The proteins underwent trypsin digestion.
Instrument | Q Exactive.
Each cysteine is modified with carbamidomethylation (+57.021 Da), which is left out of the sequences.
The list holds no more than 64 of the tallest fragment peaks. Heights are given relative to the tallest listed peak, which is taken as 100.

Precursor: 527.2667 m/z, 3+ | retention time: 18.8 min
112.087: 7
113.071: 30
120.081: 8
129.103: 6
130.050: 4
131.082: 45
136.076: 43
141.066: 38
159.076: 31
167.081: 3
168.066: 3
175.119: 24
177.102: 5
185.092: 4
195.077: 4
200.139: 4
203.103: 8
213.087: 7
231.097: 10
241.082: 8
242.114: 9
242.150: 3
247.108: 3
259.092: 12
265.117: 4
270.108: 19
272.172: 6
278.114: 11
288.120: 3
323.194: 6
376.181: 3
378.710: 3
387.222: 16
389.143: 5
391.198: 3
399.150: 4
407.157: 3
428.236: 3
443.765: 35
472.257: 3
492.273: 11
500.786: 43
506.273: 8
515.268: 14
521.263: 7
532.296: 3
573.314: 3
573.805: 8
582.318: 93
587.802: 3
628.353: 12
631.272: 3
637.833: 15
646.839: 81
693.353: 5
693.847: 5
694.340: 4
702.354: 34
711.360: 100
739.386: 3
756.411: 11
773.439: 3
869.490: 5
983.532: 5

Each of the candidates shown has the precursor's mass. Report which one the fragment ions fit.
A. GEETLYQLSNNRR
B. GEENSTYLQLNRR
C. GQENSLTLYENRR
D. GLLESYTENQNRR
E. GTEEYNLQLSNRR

E

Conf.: confident, 99%
Peak labels: imm. R-NH3 112.087; a2 131.082; imm. Y 136.076; b2-H2O 141.066; b2 159.076; y1 175.119; internal-TE-CO 203.103; internal-TE-H2O 213.087; internal-TE 231.097; internal-EE-H2O 241.082; internal-LQ 242.150; internal-EE 259.092; b3-H2O 270.108; internal-YN 278.114; b3 288.120; y5 2+ 323.194; y6-NH3 2+ 378.710; y6 2+ 387.222; internal-EYN-H2O 389.143; internal-YNL 391.198; b4-H2O 399.150; internal-EYN 407.157; y3-NH3 428.236; y7 2+ 443.765; y8-NH3 2+ 492.273; y8 2+ 500.786; y4-NH3 515.268; p-H2O 3+ 521.263; y4 532.296; y9-H2O 2+ 573.314; y9-NH3 2+ 573.805; y9 2+ 582.318; y5-NH3 628.353; y10-H2O 2+ 637.833; y10 2+ 646.839; b12-H2O 2+ 694.340; y11-H2O 2+ 702.354; y11 2+ 711.360; y6-NH3 756.411; y6 773.439; y7-NH3 869.490; y8-NH3 983.532